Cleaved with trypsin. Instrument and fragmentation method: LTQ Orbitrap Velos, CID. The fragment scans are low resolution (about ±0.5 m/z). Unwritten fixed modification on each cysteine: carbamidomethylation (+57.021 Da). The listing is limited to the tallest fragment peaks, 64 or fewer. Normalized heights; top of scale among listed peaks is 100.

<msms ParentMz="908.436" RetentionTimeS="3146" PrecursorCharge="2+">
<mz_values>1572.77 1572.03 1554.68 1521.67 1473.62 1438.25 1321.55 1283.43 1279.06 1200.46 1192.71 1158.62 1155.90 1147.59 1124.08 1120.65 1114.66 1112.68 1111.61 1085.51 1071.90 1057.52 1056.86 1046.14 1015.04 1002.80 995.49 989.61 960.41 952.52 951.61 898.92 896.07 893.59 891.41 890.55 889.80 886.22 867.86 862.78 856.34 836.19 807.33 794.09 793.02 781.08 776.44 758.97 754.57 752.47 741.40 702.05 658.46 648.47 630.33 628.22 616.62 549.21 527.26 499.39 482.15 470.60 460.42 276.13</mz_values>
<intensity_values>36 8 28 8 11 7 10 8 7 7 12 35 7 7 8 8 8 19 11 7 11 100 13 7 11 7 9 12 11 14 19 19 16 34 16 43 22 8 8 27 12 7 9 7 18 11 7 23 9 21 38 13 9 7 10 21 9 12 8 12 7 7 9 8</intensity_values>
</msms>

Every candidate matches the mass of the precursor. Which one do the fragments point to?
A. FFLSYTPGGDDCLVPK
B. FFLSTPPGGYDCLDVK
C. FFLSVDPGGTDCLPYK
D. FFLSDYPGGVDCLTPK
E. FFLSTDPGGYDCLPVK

Option A. Ion matches (b and y): 13 for A, 2 for B, 3 for C, 4 for D and 7 for E.

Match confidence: 99%
Explained peaks: {"y10": 1057.52, "b6-H2O": 741.40, "b14": 1572.77, "y11": 1158.62, "b14-H2O": 1554.68, "b7": 856.34, "b13": 1473.62, "y9": 960.41, "a5": 630.33, "y12": 1321.55, "b5": 658.46, "y14": 1521.67, "b10": 1085.51, "b11": 1200.46}